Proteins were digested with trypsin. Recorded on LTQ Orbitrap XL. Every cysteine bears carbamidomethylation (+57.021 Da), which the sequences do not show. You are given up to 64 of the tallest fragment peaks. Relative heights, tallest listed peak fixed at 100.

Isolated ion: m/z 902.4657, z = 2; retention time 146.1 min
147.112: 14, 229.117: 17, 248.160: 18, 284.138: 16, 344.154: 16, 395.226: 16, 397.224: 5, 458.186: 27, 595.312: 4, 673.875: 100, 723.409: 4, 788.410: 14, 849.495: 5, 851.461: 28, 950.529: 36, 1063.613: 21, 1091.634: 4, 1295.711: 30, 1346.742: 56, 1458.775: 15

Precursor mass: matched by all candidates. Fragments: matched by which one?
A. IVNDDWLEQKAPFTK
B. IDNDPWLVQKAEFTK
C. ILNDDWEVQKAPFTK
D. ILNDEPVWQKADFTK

The answer is B.

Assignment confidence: secure
Labelled peaks:
ion	m/z
y(11)²⁺	673.875
y(11)	1346.742
y(8)	950.529
y(7)	851.461
b(4)	458.186
y(9)	1063.613
y(2)	248.160
b(2)	229.117
y(3)	395.226
internal-PW	284.138
y(13)²⁺	788.410
y(1)	147.112
internal-PWL	397.224
y(6)	723.409
y(5)	595.312